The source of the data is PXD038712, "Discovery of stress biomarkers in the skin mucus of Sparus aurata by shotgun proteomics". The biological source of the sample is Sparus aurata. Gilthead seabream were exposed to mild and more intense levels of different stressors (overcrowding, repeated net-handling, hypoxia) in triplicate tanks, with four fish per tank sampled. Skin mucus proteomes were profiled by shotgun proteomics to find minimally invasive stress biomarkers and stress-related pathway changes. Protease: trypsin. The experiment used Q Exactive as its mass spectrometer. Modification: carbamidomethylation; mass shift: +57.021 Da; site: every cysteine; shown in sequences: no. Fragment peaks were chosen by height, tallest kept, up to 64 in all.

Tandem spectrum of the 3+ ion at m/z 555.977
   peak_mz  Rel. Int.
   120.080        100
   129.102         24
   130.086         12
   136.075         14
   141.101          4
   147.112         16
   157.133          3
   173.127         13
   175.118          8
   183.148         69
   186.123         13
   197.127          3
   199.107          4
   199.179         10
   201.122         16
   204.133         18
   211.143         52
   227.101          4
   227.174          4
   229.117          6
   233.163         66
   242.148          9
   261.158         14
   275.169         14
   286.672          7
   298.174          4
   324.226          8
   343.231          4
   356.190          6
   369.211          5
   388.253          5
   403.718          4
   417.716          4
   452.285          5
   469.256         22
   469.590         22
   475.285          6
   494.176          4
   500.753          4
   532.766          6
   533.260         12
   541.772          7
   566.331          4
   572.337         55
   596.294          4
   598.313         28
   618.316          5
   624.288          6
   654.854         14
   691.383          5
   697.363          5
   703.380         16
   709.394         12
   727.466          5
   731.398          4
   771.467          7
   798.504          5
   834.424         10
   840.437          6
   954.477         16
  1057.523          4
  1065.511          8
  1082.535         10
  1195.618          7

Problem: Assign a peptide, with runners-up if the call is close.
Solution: {"LFPLIQNMHPSLAGK": "99%"}

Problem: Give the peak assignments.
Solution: 120.080 -> imm F; 129.102 -> y1-H2O; 130.086 -> y1-NH3; 147.112 -> y1; 173.127 -> int. SL-CO; 183.148 -> int. PL-CO; 186.123 -> y2-H2O; 199.179 -> int. LI-CO; 201.122 -> int. SL; 204.133 -> y2; 211.143 -> int. PL; 227.174 -> int. LI; 233.163 -> a2; 242.148 -> int. IQ; 261.158 -> b2; 275.169 -> y3; 286.672 -> y6²⁺; 298.174 -> int. PSL; 324.226 -> int. PLI; 356.190 -> int. IQN; 369.211 -> int. PSLA; 388.253 -> y4; 452.285 -> int. PLIQ; 469.256 -> y13³⁺; 469.590 -> y13³⁺ isotope; 475.285 -> y5; 532.766 -> y10-H2O²⁺; 533.260 -> y10-NH3²⁺; 541.772 -> y10²⁺; 566.331 -> int. PLIQN; 572.337 -> y6; 598.313 -> y11²⁺; 654.854 -> y12²⁺; 691.383 -> y7-H2O; 697.363 -> int. PLIQNM; 703.380 -> y13²⁺; 709.394 -> y7; 840.437 -> y8; 954.477 -> y9; 1065.511 -> y10-NH3; 1082.535 -> y10; 1195.618 -> y11